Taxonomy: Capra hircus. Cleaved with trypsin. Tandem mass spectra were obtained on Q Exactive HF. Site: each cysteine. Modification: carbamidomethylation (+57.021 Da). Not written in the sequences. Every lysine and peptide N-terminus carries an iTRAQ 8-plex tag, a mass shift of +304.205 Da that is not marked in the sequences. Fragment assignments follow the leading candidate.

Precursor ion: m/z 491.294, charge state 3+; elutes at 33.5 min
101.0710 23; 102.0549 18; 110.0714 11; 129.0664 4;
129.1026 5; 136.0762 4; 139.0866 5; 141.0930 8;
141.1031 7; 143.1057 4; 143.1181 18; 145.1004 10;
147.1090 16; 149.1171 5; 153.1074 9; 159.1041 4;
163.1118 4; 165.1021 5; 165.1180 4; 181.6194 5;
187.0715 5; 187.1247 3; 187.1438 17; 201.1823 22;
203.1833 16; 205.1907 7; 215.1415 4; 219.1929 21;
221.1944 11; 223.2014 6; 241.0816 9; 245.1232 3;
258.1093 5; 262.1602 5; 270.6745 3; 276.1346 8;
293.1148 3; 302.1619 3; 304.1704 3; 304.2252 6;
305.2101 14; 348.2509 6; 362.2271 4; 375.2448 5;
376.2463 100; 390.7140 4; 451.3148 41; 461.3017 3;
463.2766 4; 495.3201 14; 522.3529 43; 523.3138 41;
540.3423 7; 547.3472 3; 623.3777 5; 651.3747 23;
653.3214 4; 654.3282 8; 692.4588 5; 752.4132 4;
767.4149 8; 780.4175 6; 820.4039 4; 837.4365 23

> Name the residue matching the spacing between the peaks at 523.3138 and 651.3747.
Here the gap is 128.0609, a match for glutamine (Q) with its residue mass of 128.0586.

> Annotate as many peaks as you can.
451.3148	y1
522.3529	y2
692.4588	y4
376.2463	b1
523.3138	b2
651.3747	b3
780.4175	b4
837.4365	b5
820.4039	b5-NH3
348.2509	a1
495.3201	a2
623.3777	a3
187.0715	EG internal
258.1093	QE internal
276.1346	FQ internal
101.0710	imm. Q
102.0549	imm. E
305.2101	intact tag

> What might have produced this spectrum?
AFQEGIAK
Estimated probability: 0.99

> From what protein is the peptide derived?
Tyrosine-protein kinase BAZ1B (BAZ1B, A0A452F8I4), residues 886 to 893; the same sequence is also encoded elsewhere (other genes: 3).

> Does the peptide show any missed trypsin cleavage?
No, none.

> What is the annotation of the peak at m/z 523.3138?
m/z 523.3138 is b2: the first 2 residues (AF), charge 1+.